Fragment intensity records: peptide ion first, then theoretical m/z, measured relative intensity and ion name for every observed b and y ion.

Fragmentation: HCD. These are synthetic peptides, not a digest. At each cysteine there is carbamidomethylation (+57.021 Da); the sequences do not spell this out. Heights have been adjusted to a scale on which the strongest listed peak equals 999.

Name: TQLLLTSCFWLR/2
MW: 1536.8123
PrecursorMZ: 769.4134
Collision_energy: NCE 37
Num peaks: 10
175.119 298 y1
230.114 999 b2
343.198 413 b3
621.351 52 y4
781.381 56 y5
868.413 190 y6
969.461 423 y7
1082.545 525 y8
1195.629 282 y9
1308.713 249 y10

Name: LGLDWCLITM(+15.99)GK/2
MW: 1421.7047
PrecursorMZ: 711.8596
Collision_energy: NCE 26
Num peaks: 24
147.113 85 y1
171.113 199 b2
204.134 290 y2
284.197 210 b3
351.170 238 y3
399.224 518 b4
419.712 46 y7^2
452.217 999 y4
512.751 147 y8^2
565.301 481 y5
570.265 64 y9^2
585.303 203 b5
626.807 222 y10^2
655.318 122 y11^2
678.385 460 y6
745.334 196 b6
838.416 941 y7
858.418 225 b7
971.502 190 b8
1024.495 706 y8
1139.522 719 y9
1219.585 47 b10
1252.606 75 y10
1309.628 196 y11

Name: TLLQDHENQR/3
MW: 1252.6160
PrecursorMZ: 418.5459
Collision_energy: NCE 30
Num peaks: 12
175.119 244 y1
215.139 286 b2
342.165 169 y5^2
399.678 121 y6^2
417.220 100 y3
463.707 149 y7^2
520.249 999 y8^2
546.263 180 y4
576.791 242 y9^2
683.322 227 y5
798.349 284 y6
926.407 67 y7

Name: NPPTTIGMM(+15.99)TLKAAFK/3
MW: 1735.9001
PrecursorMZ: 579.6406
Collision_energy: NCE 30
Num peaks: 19
147.113 197 y1
212.103 160 b2
294.181 82 y2
436.255 63 y4
463.262 63 y8^2
528.783 72 y9^2
557.293 452 y10^2
564.350 73 y5
613.835 319 y11^2
664.359 272 y12^2
677.434 33 y6
714.883 286 y13^2
763.409 999 y14^2
778.482 92 y7
811.936 67 y15^2
925.518 56 y8
1113.579 178 y10
1226.664 21 y11
1327.711 32 y12

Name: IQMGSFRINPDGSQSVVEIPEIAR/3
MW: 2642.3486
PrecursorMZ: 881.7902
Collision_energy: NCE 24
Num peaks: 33
175.119 47 y1
242.150 469 b2
246.156 39 y2
293.171 35 y5^2
359.240 33 y3
373.190 79 b3
488.283 29 y4
585.336 747 y5
658.824 48 b12^2
698.420 318 y6
702.340 88 b13^2
766.370 190 b14^2
798.915 183 y15^2
809.886 264 b15^2
820.413 43 b7
827.462 631 y7
855.936 42 y16^2
859.420 161 b16^2
908.954 149 b17^2
926.531 999 y8
933.497 88 b8
973.475 126 b18^2
1025.599 210 y9
1030.017 58 b19^2
1047.540 300 b9
1107.579 82 y20^2
1112.631 319 y10
1136.090 202 y21^2
1201.610 470 y22^2
1240.690 49 y11
1259.620 76 b11
1316.642 56 b12
1531.732 46 b14

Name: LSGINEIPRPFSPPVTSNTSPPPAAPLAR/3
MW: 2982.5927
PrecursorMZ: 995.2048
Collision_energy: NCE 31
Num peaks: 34
175.119 40 y1
201.123 14 b2
258.145 39 b3
348.214 103 y7^2
396.740 290 y8^2
445.266 380 y9^2
456.293 105 y4
527.330 37 y5
598.367 28 y6
614.314 71 b6
695.420 251 y7
727.398 43 b7
753.409 15 b14^2
792.473 356 y8
836.954 61 y17^2
889.525 999 y9
976.557 317 y10
980.552 45 b9
1077.605 113 y11
1129.108 209 y22^2
1185.650 40 y23^2
1191.648 61 y12
1193.624 17 b23^2
1224.674 31 b11
1250.171 27 y24^2
1264.661 19 b25^2
1278.680 66 y13
1307.193 60 y25^2
1311.706 130 b12
1379.728 49 y14
1575.849 22 y16
1604.880 40 b15
1705.927 16 b16
1792.959 15 b17

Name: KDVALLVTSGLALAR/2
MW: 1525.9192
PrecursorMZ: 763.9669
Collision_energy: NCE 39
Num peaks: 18
175.119 528 y1
244.129 462 b2
246.156 57 y2
343.198 229 b3
359.240 31 y3
414.235 199 b4
430.277 54 y4
527.319 215 b5
600.383 148 y6
640.403 86 b6
687.415 231 y7
788.462 676 y8
887.531 999 y9
1000.615 886 y10
1113.699 438 y11
1184.736 457 y12
1283.805 154 y13
1398.832 115 y14

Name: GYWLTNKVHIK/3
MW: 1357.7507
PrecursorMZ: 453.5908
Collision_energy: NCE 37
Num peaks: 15
147.113 632 y1
221.092 602 b2
260.197 516 y2
369.735 161 y6^2
397.256 999 y3
407.171 40 b3
420.259 314 y7^2
432.224 218 b7^2
476.801 232 y8^2
481.758 345 b8^2
496.324 466 y4
624.419 281 y5
738.462 309 y6
839.510 866 y7
952.594 193 y8

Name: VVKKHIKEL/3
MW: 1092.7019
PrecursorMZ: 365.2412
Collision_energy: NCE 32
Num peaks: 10
132.102 646 y1
199.144 204 b2
228.171 378 b4^2
389.239 884 y3
448.290 664 y7^2
497.824 425 y8^2
502.324 275 y4
639.382 999 y5
767.477 735 y6
895.572 179 y7

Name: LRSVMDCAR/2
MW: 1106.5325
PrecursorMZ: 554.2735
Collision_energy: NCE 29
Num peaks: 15
175.119 299 y1
246.156 19 y2
270.192 153 b2
357.224 33 b3
406.187 997 y3
456.293 25 b4
497.731 78 y8^2
521.214 93 y4
587.333 117 b5
652.254 195 y5
702.360 999 b6
751.323 117 y6
838.355 722 y7
862.391 119 b7
933.428 218 b8